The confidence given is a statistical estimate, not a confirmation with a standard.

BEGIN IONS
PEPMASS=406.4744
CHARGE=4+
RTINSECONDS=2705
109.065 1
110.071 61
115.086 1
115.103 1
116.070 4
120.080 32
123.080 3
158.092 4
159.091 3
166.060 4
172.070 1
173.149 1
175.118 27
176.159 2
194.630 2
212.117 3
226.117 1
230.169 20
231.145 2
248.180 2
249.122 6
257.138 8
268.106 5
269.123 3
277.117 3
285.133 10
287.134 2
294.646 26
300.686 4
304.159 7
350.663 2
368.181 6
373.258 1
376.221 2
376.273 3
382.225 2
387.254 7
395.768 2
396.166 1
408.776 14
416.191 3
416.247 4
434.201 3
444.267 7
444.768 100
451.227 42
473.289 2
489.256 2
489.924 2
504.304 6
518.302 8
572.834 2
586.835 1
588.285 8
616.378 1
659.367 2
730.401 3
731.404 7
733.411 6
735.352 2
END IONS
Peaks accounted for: y1 +R = 175.118, y2 +E = 304.159, y3 +F = 451.227, y3(2+) = 226.117, y4 +H = 588.285, y4(2+) = 294.646, y5 +F = 735.352, y5(2+) = 368.181, b1 +(+229.16)-W = 416.247, b2(2+) +K(+229.16) = 387.254, b3(2+) +D = 444.768, b4(2+) +F = 518.302, b5(2+) +H = 586.835, y1-NH3 = 158.092, y2-NH3 = 287.134, y3-NH3 = 434.201, int. FE-CO = 249.122, int. FH-CO = 257.138, int. FE = 277.117, int. FH = 285.133, int. K(+229.16)D = 473.289, Imm-H = 110.071, Imm-F = 120.080, Imm-W = 159.091, intact tag = 230.169
Top hit: (+229.16)-WK(+229.16)DFHFER
Estimated confidence: 0.99
Elemental formula: C72[13C]8H113N17[15N]2O17 | Theoretical neutral mass: 1621.8771 Da | Error: -5.3 ppm | Share of listed intensity explained: 78% | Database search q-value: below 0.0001 | Protein match: Antiviral innate immune response receptor RIG-I (Rigi, Q6Q899) | Precursor neutral mass: 1621.868 Da | Residues whose order the peaks leave open: none

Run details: The specimen is from Mus musculus. Protease for the digest: trypsin. Spectra were acquired by HCD fragmentation; the instrument was Q Exactive Plus.